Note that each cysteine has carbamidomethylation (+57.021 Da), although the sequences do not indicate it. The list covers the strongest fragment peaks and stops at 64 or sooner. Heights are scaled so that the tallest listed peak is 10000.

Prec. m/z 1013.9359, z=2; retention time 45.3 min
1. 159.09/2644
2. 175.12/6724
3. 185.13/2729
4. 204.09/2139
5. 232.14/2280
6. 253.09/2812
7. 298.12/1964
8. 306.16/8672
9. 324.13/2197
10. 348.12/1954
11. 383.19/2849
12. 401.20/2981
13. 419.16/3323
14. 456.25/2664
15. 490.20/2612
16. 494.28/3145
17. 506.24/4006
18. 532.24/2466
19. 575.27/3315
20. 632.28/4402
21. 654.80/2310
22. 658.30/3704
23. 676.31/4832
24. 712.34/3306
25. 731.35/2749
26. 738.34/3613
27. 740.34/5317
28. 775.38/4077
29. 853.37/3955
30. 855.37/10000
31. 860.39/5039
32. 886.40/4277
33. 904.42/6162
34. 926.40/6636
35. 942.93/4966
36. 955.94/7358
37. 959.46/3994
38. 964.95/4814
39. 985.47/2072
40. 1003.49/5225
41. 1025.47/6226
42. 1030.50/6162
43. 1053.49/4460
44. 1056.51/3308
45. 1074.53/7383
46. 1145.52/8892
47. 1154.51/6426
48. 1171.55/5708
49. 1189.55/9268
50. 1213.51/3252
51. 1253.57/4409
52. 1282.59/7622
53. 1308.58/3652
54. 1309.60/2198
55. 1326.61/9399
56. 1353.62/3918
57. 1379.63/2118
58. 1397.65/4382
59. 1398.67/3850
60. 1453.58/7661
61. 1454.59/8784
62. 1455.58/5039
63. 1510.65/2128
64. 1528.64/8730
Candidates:
1. IASEMAHDAVEVTS(ph)AEMR, probability 98%
Mods: phosphorylation on S14
Matched intensity: 48%
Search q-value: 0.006
Source protein: Uncharacterized protein (JEQ12_019975, A0A6P3TAY9)
Organism: Ovis aries
Neutral mass: 2025.857 Da
Peak annotations: 175.12 is y1, 185.13 is b2, 253.09 is int. HD, 306.16 is y2, 324.13 is int. AHD, 348.12 is int. SEM, 383.19 is b4-H2O, 401.20 is b4, 419.16 is int. ASEM, 506.24 is y4, 532.24 is b5, 575.27 is y5-H3PO4, 676.31 is y6-H3PO4, 712.34 is a7, 740.34 is b7, 775.38 is y7-H3PO4, 855.37 is b8, 904.42 is y8-H3PO4, 926.40 is b9, 964.95 is parent-H3PO4++, 1003.49 is y9-H3PO4, 1025.47 is b10, 1074.53 is y10-H3PO4, 1154.51 is b11, 1189.55 is y11-H3PO4, 1253.57 is b12, 1326.61 is y12-H3PO4, 1397.65 is y13-H3PO4

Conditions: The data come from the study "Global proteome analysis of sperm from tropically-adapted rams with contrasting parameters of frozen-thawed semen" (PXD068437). The sample derives from Ovis aries. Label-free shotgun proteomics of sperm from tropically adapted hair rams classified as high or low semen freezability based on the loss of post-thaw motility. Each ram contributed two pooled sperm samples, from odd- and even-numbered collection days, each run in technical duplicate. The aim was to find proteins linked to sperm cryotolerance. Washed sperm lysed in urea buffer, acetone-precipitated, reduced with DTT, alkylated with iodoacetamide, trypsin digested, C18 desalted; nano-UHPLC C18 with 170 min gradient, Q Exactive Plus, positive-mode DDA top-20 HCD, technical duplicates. Recorded for this sample: strain: hair sheep. enzyme=trypsin. The data come from Q Exactive Plus.